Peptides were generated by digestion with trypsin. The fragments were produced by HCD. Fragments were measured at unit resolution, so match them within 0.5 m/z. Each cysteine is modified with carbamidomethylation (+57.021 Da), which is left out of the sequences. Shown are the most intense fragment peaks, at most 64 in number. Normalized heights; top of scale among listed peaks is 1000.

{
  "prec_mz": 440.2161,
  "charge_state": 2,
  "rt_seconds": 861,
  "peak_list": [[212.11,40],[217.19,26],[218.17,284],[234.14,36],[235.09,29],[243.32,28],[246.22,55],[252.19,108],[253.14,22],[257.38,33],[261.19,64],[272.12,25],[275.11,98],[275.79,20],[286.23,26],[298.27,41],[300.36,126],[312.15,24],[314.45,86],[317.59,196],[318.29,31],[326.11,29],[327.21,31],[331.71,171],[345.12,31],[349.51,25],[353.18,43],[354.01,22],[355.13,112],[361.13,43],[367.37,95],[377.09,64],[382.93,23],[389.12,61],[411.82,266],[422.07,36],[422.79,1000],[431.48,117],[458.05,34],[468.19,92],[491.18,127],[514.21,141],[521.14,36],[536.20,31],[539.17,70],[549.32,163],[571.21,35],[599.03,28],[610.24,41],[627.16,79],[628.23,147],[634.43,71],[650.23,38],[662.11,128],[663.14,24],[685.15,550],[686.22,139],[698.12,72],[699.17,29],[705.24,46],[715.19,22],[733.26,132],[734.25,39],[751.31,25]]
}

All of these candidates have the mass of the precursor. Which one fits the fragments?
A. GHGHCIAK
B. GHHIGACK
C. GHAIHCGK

The answer is A.

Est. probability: 99%
Fragment matches: 218.17 (y2) | 234.14 (b3-H2O) | 252.19 (b3) | 275.11 (b5^2) | 331.71 (b6^2) | 367.37 (b7^2) | 389.12 (b4) | 411.82 (y7^2) | 431.48 (precursor-H2O^2) | 491.18 (y4) | 549.32 (b5) | 628.23 (y5) | 662.11 (b6) | 663.14 (b6 M+1) | 685.15 (y6) | 686.22 (y6 M+1) | 715.19 (b7-H2O) | 733.26 (b7) | 734.25 (b7 M+1)